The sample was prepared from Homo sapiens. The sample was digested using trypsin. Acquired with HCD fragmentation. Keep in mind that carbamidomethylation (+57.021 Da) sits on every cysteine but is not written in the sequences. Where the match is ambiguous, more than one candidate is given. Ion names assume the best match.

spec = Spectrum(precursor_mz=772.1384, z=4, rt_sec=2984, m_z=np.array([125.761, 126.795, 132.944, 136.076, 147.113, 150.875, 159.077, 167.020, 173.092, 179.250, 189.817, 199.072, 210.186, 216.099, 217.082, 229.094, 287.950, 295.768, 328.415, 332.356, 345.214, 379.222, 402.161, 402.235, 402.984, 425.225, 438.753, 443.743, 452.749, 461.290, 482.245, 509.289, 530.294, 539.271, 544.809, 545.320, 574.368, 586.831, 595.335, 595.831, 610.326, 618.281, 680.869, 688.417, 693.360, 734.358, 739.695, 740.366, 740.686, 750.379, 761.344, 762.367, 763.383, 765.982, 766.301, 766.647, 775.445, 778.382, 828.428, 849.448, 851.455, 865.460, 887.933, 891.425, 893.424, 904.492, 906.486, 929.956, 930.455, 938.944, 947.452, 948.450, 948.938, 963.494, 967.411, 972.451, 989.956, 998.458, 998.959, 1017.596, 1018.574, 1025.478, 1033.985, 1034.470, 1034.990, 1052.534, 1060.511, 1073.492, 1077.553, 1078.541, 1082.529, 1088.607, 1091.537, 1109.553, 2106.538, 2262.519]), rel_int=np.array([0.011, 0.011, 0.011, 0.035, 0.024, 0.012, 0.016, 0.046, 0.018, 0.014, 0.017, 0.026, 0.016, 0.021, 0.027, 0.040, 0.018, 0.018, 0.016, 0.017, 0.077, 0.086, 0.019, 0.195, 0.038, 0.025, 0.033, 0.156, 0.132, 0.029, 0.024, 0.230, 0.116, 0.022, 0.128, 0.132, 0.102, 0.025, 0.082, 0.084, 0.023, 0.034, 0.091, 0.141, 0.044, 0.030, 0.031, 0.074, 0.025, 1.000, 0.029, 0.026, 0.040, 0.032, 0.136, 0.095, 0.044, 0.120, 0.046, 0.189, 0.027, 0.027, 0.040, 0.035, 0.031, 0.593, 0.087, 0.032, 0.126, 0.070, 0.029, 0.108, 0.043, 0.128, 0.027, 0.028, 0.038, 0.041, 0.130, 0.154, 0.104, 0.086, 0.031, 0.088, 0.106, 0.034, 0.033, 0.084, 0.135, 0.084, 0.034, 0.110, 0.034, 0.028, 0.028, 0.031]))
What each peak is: 147.113 = y1 +K, 345.214 = y3 +PT, 402.235 = y4 +G, 530.294 = y5 +Q, 693.360 = y6 +Y, 750.379 = y7 +G, 849.448 = y8 +V, 425.225 = y8^2+, 963.494 = y9 +N, 482.245 = y9^2+, 539.271 = y10^2+ +N, 1033.985 = y20^2+, 948.450 = b18^2+, 1060.511 = y10-NH3, 938.944 = y18-H2O^2+, 989.956 = y19-NH3^2+, 1025.478 = y20-NH3^2+, 402.161 = int(TNGE), 136.076 = immonium Y
Sequences that fit:
1. (ac)-HGIILNSEIATNGETSDTLNNVGYQGPTK [fairly high]
Error: +7.9 ppm
Explained intensity: 31%
Protein match: Leucine-rich repeat flightless-interacting protein 1 (LRRFIP1, Q32MZ4)
Location: 251-279
Taxon: Homo sapiens
Neutral mass: 3084.524 Da
Order taken from the database: H1-I9, A10-T18, P27-T28